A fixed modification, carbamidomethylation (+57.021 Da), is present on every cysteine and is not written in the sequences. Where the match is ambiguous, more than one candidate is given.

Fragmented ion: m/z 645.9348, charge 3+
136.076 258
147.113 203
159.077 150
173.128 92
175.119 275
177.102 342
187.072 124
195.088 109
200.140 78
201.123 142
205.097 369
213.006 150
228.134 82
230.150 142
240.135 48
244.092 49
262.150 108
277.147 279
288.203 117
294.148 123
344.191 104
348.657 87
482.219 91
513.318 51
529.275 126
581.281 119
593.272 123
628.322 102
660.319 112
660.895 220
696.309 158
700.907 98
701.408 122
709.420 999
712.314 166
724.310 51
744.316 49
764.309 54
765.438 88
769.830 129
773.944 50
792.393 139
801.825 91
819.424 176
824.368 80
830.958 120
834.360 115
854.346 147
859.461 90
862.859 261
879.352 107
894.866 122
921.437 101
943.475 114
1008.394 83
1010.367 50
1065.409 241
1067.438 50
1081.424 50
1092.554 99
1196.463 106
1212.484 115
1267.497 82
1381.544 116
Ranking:
  FGEDAERYEDMANNM(ox)K (prob. 0.99)
Modifications: oxidation on M15 | Formula: C79H118N22O31S2 | Calculated mass: 1934.7775 Da | Intensity explained: 31% | Cleavages seen: 8 of 15 | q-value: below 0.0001 | Source protein: 14-3-3 domain-containing protein (DPMN_086258, A0A9D3YH81) | Position in protein: 13-28 | Residues whose order the peaks leave open: A5-D10, A12-N14
Assigned peaks: 147.11 (y1) | 294.15 (y2) | 593.27 (y5) | 724.31 (y6) | 744.32 (y12²⁺) | 801.83 (y13²⁺) | 894.87 (y15²⁺) | 205.10 (b2) | 1212.48 (b10) | 230.15 (y2-CH4SO) | 344.19 (y3-CH4SO) | 529.28 (y5-CH4SO) | 712.31 (y12-CH4SO²⁺) | 769.83 (y13-CH4SO²⁺) | 862.86 (y15-CH4SO²⁺) | 177.10 (a2) | 136.08 (Imm-Y)

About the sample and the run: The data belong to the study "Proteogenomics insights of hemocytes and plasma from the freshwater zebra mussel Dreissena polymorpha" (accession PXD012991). Sample from Dreissena polymorpha. The peptides result from digestion with trypsin. The mass spectrometer was Q Exactive.